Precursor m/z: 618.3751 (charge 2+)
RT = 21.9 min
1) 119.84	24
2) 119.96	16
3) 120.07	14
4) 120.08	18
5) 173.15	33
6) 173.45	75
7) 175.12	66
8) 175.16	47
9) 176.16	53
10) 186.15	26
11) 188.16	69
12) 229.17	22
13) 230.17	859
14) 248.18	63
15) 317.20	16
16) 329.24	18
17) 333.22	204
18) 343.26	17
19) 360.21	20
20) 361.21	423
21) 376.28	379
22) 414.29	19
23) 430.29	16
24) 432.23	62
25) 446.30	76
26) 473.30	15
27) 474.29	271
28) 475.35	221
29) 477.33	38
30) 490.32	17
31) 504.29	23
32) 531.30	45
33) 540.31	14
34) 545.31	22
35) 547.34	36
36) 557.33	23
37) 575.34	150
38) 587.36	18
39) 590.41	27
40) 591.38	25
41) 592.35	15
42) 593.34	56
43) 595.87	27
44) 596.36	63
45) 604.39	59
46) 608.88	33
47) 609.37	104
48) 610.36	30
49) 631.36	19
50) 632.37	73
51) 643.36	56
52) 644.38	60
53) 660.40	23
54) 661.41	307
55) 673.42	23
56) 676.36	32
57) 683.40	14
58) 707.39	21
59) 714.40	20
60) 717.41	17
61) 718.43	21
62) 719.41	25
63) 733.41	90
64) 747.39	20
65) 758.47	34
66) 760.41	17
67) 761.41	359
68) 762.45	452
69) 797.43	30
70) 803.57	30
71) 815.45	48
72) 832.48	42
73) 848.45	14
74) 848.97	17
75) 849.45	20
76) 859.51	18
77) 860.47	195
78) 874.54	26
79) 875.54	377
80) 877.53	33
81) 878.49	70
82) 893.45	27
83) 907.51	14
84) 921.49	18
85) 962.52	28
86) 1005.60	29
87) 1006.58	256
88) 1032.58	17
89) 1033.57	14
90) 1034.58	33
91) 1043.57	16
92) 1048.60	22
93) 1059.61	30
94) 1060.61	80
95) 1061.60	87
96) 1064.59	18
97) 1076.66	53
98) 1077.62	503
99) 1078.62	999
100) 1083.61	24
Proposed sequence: [TMT6plex]-MLTGEVK[TMT6plex]
Match confidence: 99%
Mods: a TMT 6/10/11-plex tag on the N-terminus and a TMT 6/10/11-plex tag on K7; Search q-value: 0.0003; Neutral mass: 1234.736 Da
What each peak is: intact tag at 230.17; a1 at 333.22; b1 at 361.21; y1 at 376.28; a2 at 446.30; b2 at 474.29; b3-H2O at 557.33; b3 at 575.34; y3-NH3 at 587.36; parent-H2O(2+) at 609.37; b4 at 632.37; y4-NH3 at 644.38; y4 at 661.41; a5 at 733.41; b5 at 761.41; y5 at 762.45; a6 at 832.48; b6 at 860.47; y6 at 875.54

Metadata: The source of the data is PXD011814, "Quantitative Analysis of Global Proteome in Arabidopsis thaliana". Sample species: Arabidopsis thaliana. Sample details: material: seedling. Enzymatic digestion was performed using trypsin. The measurements used Q Exactive as the mass spectrometer and HCD for fragmentation.